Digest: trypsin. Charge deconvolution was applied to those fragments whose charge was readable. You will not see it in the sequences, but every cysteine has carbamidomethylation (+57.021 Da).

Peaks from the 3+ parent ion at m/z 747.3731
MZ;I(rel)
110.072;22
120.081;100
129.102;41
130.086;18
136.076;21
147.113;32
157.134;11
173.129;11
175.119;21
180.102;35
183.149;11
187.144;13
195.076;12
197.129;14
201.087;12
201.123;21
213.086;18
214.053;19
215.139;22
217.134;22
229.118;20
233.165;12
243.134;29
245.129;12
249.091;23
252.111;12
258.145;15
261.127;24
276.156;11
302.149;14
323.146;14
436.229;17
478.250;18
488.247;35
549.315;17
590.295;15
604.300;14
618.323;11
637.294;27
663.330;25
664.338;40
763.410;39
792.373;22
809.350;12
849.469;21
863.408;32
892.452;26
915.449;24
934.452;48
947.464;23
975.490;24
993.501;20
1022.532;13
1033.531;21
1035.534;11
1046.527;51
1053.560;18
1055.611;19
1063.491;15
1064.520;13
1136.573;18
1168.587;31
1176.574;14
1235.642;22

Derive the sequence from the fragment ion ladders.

The precursor ion (m/z 747.3731, charge 3+) has a neutral mass of 2239.097 Da.

y-ion series, C-terminus onward, starting at 19.018 (water plus a proton):
y1 147.113: +128.095 = K
y2 276.156: +129.043 = E
y4 478.250: +202.094 = tentatively A + M, or T + T, order unknown
y6 663.330: +185.080 = tentatively A + N, or G + Q, order unknown
y7 792.373: +129.043 = E
y8 863.408: +71.035 = A
y9 934.452: +71.044 = A
y10 1063.491: +129.039 = E
y11 1176.574: +113.083 = L/I
What is left from the last y ion to MH+: 1063.53 = residues left unassigned

The b ladder begins at 1.007 (a proton) and is read from the N-terminus:
b2 252.111: +251.104 = tentatively H + N, order unknown
b3 323.146: +71.035 = A
b4 436.229: +113.083 = L/I
b5 549.315: +113.086 = L/I
b6 664.338: +115.023 = D
b7 763.410: +99.072 = V
b8 892.452: +129.042 = E
b9 993.501: +101.049 = T

Across the two ladders, b 993.501 to the complement of y 1176.574: 71.04 = A

These steps get as far as [gap 251.104]ALLDVETALEAAE[gap 185.080][gap 202.094]EK, leaving the gaps open. Leu and Ile weigh the same, so both are written L.

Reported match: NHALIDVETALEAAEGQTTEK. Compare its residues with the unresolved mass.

Gap 251.104 -> NH (251.102)
Gap 185.080 -> GQ (185.080)
Gap 202.094 -> TT (202.095)
Peptide mass: 2239.097 Da (calculated).

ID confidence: 99%
Fragment assignments:
- y1, 147.11
- y2, 276.16
- y4, 478.25
- y6, 663.33
- y7, 792.37
- y8, 863.41
- y9, 934.45
- y10, 1063.49
- y11, 1176.57
- b2, 252.11
- b3, 323.15
- b4, 436.23
- b5, 549.32
- b6, 664.34
- b7, 763.41
- b8, 892.45
- b9, 993.50
- y1-H2O, 129.10
- y1-NH3, 130.09
- y2-H2O, 258.15
- y3-H2O²⁺, 180.10
- b9-H2O, 975.49
- b9-H2O²⁺, 488.25
- b10-H2O, 1046.53
- int. EA, 201.09
- int. ID-CO, 201.12
- int. LE-CO, 215.14
- int. ID, 229.12
- int. LE, 243.13
- H immonium, 110.07